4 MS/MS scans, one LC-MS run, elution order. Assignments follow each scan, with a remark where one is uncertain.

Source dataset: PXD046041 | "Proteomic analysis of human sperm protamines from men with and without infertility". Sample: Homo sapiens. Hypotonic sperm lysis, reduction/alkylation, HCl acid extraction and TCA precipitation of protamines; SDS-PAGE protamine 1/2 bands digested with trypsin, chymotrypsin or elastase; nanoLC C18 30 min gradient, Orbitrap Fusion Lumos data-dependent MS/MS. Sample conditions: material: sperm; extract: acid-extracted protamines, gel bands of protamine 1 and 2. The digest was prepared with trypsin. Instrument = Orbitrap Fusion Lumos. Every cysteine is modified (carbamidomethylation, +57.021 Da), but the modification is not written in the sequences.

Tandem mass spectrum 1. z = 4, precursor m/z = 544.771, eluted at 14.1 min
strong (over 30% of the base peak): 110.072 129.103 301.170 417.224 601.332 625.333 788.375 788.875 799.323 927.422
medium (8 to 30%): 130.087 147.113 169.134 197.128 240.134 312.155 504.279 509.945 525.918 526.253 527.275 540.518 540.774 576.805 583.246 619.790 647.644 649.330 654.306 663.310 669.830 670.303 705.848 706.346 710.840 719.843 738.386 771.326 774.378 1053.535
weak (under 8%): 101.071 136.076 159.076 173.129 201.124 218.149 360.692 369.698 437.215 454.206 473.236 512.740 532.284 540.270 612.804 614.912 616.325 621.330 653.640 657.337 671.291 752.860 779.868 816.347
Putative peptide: (-17.03)-QADRESEKPVDSLHPGAGTAK, 0.99
Mods: cyclisation to pyroglutamate on the N-terminus; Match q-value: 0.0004; From protein: Spermatogenesis-associated protein 33 (SPATA33, Q96N06); Residues whose order the peaks leave open: Q1-R4, S6-E7, G16-T19
Fragment matches: imm(Q) at 101.071; imm(H) at 110.072; y1-H2O at 129.103; y1-NH3 at 130.087; y1 at 147.113; internal GT at 159.076; internal PV-CO at 169.134; internal PV at 197.128; y2-NH3 at 201.124; y2 at 218.149; y7^2 at 301.170; internal PVD at 312.155; y8-H2O^2 at 360.692; y8^2 at 369.698; y13^3 at 417.224; b4 at 454.206; y6 at 504.279; b9^2 at 512.740; b14^3 at 525.918; b14^3 M+1 at 526.253; y11^2 at 527.275; prec-H2O^4 at 540.270; prec-NH3^4 at 540.518; prec-NH3^4 M+1 at 540.774; y12^2 at 576.805; b5 at 583.246; y7 at 601.332; y13-H2O^2 at 616.325; b11^2 at 619.790; y13^2 at 625.333; internal PVDSLH at 649.330; b19^3 at 653.640; b12^2 at 663.310; b13-H2O^2 at 710.840; b13^2 at 719.843; y8 at 738.386; a7 at 771.326; b14-NH3^2 at 779.868; b14^2 at 788.375; b14^2 M+1 at 788.875; b7 at 799.323; b8 at 927.422; y11 at 1053.535

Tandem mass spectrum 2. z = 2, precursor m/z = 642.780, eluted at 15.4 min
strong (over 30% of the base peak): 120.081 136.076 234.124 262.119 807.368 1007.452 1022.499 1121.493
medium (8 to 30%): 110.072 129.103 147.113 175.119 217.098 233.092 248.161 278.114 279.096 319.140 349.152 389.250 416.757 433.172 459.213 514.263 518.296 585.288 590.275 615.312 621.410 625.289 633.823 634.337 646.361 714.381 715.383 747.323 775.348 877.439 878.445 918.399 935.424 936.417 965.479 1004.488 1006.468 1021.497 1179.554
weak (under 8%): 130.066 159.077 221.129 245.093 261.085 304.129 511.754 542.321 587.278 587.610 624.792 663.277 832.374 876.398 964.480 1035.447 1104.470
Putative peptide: not identified
Part of the spectrum fits: NFGSYVTHETK [z=2] - y1 at 147.113; y2 at 248.161; b2 at 262.119; b3 at 319.140; y4 at 514.263; y5 at 615.312; y6 at 714.381; y7 at 877.439; y8 at 964.480; y9 at 1021.497; b9 at 1035.447

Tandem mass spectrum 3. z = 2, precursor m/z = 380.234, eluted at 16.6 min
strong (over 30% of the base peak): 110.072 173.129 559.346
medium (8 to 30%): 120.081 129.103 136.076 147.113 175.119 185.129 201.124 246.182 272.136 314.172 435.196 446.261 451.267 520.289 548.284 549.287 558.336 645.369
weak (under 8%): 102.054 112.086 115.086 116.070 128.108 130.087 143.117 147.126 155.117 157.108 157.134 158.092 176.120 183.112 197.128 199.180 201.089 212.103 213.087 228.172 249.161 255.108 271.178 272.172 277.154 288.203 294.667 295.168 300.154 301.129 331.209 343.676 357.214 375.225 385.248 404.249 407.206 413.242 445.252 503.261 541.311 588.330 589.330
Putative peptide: VTIAEVK, 0.85 / other, 0.15
Mods: none; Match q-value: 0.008; From protein: Transcription factor AP-2-delta (TFAP2D, Q7Z6R9); Residues whose order the peaks leave open: V1-T2
Fragment matches: imm(E) at 102.054; y1-H2O at 129.103; y1-NH3 at 130.087; y1 at 147.113; a2 at 173.129; b2-H2O at 183.112; b2 at 201.124; y2-H2O at 228.172; y2 at 246.182; internal AEV at 300.154; internal IAE at 314.172; y3-H2O at 357.214; y3 at 375.225; b4 at 385.248; internal IAEV at 413.242; y4 at 446.261; y5 at 559.346

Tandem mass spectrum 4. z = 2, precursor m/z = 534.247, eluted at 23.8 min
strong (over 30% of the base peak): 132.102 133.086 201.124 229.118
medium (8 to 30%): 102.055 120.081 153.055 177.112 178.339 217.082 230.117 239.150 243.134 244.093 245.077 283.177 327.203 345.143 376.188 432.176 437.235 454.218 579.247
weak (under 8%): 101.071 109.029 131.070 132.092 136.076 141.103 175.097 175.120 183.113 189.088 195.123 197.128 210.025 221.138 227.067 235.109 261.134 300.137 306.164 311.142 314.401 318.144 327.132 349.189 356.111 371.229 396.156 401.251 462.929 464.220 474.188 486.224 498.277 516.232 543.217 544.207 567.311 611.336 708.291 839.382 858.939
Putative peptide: unassigned